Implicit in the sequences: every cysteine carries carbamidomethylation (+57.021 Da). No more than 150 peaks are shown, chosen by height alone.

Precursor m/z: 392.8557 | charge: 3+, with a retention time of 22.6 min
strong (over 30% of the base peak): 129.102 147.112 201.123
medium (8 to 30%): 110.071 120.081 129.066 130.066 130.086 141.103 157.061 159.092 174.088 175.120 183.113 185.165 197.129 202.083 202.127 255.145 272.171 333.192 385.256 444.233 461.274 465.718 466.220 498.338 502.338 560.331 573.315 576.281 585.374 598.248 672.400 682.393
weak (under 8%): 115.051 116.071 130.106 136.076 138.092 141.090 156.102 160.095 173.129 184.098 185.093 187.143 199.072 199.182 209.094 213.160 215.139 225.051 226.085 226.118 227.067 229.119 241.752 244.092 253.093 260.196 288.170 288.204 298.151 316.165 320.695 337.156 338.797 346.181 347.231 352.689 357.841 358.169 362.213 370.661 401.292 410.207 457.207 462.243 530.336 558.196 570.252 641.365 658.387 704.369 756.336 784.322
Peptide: DLEDKNEWK
Confidence in the match: 0.99
Alternative assignments: none close
Molecular formula: C51H77N13O19
Error: -0.5 ppm
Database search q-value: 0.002
Protein: Vesicular integral-membrane protein VIP36 (LMAN2, Q12907)
Measured neutral mass: 1175.545 Da
Cleavage: one end was not made by the enzyme
Fragment matches: 129.102 = y(1)-18, 130.086 = y(1)-17, 130.106 = y(1)-18 iso1, 147.112 = y(1), 159.092 = Imm-W, 160.095 = Imm-W iso1, 201.123 = a(2), 202.127 = a(2) iso1, 229.119 = b(2), 316.165 = y(2)-17, 333.192 = y(2), 352.689 = y(5)^2, 358.169 = b(6)^2, 410.207 = y(6)^2, 444.233 = y(3)-18, 462.243 = y(3), 465.718 = y(7)-18^2, 466.220 = y(7)-18^2 iso1, 576.281 = y(4), 704.369 = y(5)

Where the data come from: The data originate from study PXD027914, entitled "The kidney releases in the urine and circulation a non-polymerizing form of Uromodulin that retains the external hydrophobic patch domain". This sample is of Homo sapiens origin. Experimental condition: material: urine; method: Orbitrap Exploris 480, FAIMS 3 compensation voltages, 180 min gradient. Proteins were subjected to digestion with trypsin. The data were collected using HCD fragmentation.